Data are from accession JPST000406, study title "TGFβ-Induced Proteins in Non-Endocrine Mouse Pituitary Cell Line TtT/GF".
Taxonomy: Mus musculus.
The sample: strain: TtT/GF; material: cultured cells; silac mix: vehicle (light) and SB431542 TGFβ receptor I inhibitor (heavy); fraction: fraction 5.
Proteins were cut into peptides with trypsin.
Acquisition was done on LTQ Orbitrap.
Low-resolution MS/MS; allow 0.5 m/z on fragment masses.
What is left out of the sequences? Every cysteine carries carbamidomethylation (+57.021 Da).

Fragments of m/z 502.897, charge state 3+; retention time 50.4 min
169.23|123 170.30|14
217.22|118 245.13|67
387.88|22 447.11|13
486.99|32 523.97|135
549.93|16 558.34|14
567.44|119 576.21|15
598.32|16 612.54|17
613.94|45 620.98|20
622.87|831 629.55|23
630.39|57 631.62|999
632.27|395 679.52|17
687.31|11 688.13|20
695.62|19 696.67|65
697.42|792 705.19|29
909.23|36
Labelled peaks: y_5 at 705.19 | y_7 at 909.23 | y_8(2+) at 523.97 | y_9(2+) at 567.44 | y_10(2+) at 631.62 | y_11(2+) at 697.42 | b_2 at 245.13 | y_10-H2O(2+) at 622.87 | a_2 at 217.22
Assignment: LMESHGFEEYMK[Label:13C(6)]
Certainty: confident, 99%
Calculated mass: 1505.6626 Da; Share of listed intensity explained: 77%; Backbone bonds with an ion: 6 of 11; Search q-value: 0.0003; Protein match: Fatty acid-binding protein 5 (Fabp5, Q05816); Location: 13-24; Organism: Mus musculus; Precursor neutral mass: 1505.669 Da